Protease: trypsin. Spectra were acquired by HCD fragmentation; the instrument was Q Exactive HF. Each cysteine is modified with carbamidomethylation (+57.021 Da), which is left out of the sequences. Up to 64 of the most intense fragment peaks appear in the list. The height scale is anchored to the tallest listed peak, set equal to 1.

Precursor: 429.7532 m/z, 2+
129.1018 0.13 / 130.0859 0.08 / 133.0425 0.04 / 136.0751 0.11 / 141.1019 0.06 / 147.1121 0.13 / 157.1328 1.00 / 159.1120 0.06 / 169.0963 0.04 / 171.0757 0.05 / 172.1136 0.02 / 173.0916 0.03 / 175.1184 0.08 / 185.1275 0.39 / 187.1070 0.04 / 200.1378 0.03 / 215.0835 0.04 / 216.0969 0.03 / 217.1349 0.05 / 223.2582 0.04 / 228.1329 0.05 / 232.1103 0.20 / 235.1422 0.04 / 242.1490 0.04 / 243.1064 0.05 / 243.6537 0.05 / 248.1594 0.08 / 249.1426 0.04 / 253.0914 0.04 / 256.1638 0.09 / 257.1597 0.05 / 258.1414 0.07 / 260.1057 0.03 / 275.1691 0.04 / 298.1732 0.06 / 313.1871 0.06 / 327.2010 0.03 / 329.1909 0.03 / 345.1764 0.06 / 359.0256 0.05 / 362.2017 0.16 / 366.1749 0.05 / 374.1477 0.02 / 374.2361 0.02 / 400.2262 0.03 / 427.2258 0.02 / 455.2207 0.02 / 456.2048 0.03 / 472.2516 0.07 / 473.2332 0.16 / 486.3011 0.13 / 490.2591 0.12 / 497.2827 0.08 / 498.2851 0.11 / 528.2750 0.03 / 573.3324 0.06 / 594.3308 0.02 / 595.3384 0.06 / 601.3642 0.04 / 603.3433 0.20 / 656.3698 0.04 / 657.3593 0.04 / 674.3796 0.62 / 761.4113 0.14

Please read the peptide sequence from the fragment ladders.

Precursor neutral mass is 857.492 Da (m/z 429.7532, charge state 2+).

y ladder, read from the C-terminal end, beginning with water plus a proton (19.018):
y1 147.1121: +128.0943 = K
y2 248.1594: +101.0473 = T
y3 362.2017: +114.0423 = N
y4 490.2591: +128.0574 = Q
y5 603.3433: +113.0842 = L/I
y6 674.3796: +71.0363 = A
Between the last y ion and the whole peptide (MH+): 184.12 = maybe A + L/I; order not shown

The b-ion series, read from the N-terminus, with a start of 1.007 (one proton):
b2 185.1275: +184.1202 = maybe A + L/I; order not shown
b3 256.1638: +71.0363 = A

Putting the steps together: {184.1202}ALQNTK. This is not a full sequence. Mass does not tell L from I, so L stands for either.

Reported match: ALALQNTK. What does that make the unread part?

Gap 184.1202 -> AL (184.121)
The whole peptide comes to 857.497 Da, against 857.492 measured.

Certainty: almost certain, 99%
Identified fragments: 129.10 -> y1-H2O | 130.09 -> y1-NH3 | 147.11 -> y1 | 157.13 -> a2 | 185.13 -> b2 | 216.10 -> NT internal | 242.15 -> LQ internal | 243.11 -> QN internal | 248.16 -> y2 | 256.16 -> b3 | 313.19 -> ALQ internal | 345.18 -> y3-NH3 | 362.20 -> y3 | 427.23 -> ALQN internal | 472.25 -> y4-H2O | 473.23 -> y4-NH3 | 490.26 -> y4 | 603.34 -> y5 | 656.37 -> y6-H2O | 657.36 -> y6-NH3 | 674.38 -> y6
Likely also present: YVPPAPGR [z=2] - 175.12 -> y1 | 329.19 -> y3 | 400.23 -> y4 | 497.28 -> y5 | 528.28 -> b5 | 594.33 -> y6